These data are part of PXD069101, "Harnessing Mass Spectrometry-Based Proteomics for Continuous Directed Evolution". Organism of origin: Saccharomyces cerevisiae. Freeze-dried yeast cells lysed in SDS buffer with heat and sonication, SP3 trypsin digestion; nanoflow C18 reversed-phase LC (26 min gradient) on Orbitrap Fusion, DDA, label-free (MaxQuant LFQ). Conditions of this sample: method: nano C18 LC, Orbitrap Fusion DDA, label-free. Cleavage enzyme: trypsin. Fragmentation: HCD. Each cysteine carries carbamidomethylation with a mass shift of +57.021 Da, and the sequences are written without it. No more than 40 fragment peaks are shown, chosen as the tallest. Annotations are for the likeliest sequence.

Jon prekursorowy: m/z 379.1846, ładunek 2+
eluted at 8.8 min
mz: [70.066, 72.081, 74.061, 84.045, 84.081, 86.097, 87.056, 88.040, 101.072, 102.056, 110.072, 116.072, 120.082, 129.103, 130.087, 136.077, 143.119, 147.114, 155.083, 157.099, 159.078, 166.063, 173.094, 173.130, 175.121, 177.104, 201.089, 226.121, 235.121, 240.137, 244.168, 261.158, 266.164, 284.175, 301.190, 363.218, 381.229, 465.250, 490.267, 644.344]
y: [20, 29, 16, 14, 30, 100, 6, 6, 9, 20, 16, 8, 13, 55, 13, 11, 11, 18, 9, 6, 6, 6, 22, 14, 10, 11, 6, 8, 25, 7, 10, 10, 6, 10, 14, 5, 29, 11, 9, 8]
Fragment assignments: 147.114 y1 +K | 159.078 b2 +GT | 129.103 y1-H2O | 130.087 y1-NH3 | 74.061 Imm-T | 84.081 Imm-K-NH3 | 120.082 Imm-F
First choice: GTMSSFK - likely
Precursor neutral mass: 756.355 Da